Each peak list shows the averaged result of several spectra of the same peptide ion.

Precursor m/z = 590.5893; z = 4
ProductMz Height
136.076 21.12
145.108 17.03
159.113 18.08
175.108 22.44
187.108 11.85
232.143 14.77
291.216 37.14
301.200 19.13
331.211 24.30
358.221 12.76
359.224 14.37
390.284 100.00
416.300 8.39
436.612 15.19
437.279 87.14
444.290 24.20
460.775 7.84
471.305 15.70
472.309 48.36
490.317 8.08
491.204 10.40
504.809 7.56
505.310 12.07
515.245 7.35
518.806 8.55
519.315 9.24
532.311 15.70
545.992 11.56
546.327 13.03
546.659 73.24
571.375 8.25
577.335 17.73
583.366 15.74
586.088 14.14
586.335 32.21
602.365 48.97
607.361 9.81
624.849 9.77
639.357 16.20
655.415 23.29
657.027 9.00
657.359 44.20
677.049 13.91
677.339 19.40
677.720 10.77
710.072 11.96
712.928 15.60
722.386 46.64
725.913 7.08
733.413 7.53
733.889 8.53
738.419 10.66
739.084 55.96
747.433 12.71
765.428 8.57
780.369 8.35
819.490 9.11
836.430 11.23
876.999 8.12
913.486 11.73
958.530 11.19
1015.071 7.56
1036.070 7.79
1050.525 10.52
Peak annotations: y1 +K[+144.1021] 291.216, y2 +V 390.284, y3 +D 505.310, y4 +P 602.365, y5 +Y 765.428, y6++ +K[+144.1021] 519.315, y7++ +K[+144.1021] 655.415, y7+++ 437.279, y8++ +D 712.928, y10++ +NV 819.490, y10+++ 546.659, y11++ +D 876.999, y12++ +Y 958.530, y12+++ 639.357, y13++ +L 1015.071, y13+++ 677.049, y14+++ +V 710.072, b1 +[+144.1021]-S 232.143, b2 +V 331.211, b3 +L 444.290, b4 +Y 607.361, b5 +D 722.386, b6 +N 836.430, b8 +VD 1050.525, b10+++ +K[+144.1021]K[+144.1021] 532.311, b13+++ +YPD 657.359, a3 416.300, prec-H2O++++ 586.088, prec-NH3++++ 586.335, imm(Y) 136.076, whole tag 145.108
Top candidate: [+144.1021]-SVLYDNVDK[+144.1021]K[+144.1021]YPDVK[+144.1021] (99%)
Mods: an iTRAQ 4-plex tag on the N-terminus, an iTRAQ 4-plex tag on K9, an iTRAQ 4-plex tag on K10 and an iTRAQ 4-plex tag on K15; Backbone bonds with an ion: 14 of 14; Protein match: DNA/RNA-binding protein ALBA4 (ALBA4, A0A5K1K8Y8); Species: Plasmodium falciparum

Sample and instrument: This one is from Plasmodium falciparum. MS2 fragmentation method: HCD.